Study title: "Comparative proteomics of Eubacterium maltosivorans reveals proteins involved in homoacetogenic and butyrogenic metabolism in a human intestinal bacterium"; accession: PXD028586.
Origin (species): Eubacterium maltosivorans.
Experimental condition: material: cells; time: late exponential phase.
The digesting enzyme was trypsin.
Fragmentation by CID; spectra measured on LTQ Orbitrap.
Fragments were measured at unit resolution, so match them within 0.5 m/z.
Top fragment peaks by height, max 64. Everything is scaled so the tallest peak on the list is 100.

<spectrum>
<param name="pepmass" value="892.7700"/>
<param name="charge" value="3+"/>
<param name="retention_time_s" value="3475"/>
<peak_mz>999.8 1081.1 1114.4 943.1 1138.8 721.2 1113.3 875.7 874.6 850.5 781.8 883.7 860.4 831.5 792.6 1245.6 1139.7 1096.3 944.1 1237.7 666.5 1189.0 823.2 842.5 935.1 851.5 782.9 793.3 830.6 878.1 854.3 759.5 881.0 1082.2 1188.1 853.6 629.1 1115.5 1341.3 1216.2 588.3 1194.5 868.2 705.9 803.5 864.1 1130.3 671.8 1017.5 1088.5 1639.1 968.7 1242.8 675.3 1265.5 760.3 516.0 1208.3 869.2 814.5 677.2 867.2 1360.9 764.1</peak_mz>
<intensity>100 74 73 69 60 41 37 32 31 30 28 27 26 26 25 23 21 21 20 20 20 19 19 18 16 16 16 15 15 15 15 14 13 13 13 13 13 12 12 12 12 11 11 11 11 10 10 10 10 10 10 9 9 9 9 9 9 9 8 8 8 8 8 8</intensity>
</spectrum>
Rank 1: VSDVDYINAHGTSTALNDKGETAAVK (0.99)
Chemical formula: C113H182N32O43
Precursor error: -5.9 ppm
Explained intensity: 47%
Bond coverage: 14 of 25
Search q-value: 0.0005
Residues the ladder does not order: V1-S2, N8-A9, G11-L16, N17-D18, G20-T22
Ion assignments: y20^2+ at 999.8 | y21^2+ at 1081.1 | b10 at 1114.4 | y19^2+ at 943.1 | y22^2+ at 1138.8 | y21^3+ at 721.2 | y17^2+ at 850.5 | b7 or y23^3+ at 792.6 | y24^2+ at 1245.6 | b16^2+ at 823.2 | y22^3+ at 759.5 | y23^2+ at 1188.1 | y19^3+ at 629.1 | b10 13C at 1115.5 | b24^2+ at 1216.2 | y8 at 803.5 | y7 at 675.3 | b25^2+ at 1265.5 | b22^3+ at 764.1